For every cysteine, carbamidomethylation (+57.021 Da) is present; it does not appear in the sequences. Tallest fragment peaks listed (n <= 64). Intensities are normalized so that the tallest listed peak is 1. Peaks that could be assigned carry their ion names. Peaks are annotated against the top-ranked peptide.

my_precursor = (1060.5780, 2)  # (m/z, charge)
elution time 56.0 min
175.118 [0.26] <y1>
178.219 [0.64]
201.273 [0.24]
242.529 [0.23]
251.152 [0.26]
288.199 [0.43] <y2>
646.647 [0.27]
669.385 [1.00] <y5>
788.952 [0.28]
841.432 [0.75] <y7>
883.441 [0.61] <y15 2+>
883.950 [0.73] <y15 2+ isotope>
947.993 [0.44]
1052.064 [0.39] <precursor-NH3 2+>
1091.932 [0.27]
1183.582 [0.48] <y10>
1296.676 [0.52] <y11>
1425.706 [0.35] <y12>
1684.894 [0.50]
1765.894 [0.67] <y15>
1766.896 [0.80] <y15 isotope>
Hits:
1. LLKPDKEIVQDGDHMIIR: probable, 90%
Mods: none
Error: -2.1 ppm
Share of listed intensity explained: 69%
Bonds covered: 8 of 17
Protein's organism: Homo sapiens
Residues the ladder does not order: L1-K3, P4-K6, V9-D11, G12-D13, H14-I16

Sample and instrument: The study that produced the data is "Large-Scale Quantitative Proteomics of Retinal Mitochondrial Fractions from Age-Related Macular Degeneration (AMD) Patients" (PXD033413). Biological source: Homo sapiens. Cleaved with trypsin. Spectrometer: Orbitrap Fusion Lumos.